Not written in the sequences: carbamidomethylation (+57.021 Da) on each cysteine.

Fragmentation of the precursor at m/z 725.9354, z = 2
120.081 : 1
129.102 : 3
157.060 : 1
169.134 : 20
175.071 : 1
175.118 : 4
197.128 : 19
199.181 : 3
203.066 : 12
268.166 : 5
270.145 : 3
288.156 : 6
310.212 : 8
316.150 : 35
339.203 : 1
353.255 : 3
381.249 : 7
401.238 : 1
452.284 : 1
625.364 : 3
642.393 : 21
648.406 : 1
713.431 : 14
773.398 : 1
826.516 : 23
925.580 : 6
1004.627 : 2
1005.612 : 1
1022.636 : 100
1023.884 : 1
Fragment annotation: {"y1": 175.118, "y6": 642.393, "y7": 713.431, "y8": 826.516, "y9": 925.580, "y10": 1022.636, "b2": 203.066, "b3": 316.150, "y10-H2O": 1004.627, "a2": 175.071, "a3": 288.156, "int PV-CO": 169.134, "int PV": 197.128, "int APV": 268.166, "int IPV": 310.212, "int APVA": 339.203, "int PVIA": 381.249}
Candidate: SDLIPVIAPVAISR (99%)
Modifications: none | Calculated monoisotopic mass: 1449.8555 Da | Precursor mass error: +0.5 ppm | Matched intensity: 92% | Cleavages seen: 8 of 13 | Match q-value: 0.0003 | Protein match: Acetylglutamate kinase (argB, A0A1I7NU68) | Protein positions: 189-202 | Neutral mass: 1449.856 Da | Order taken from the database: S1-D2, P9-S13

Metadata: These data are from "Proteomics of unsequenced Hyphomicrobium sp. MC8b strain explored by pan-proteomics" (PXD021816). Taxon: Hyphomicrobium sp. MC8b. Experimental condition: strain: MC8b; material: cells; medium: mineral minimal medium; time: exponential phase; genome: PRJEB40967. Digestion protease: trypsin. Instrument for these spectra: Q Exactive HF.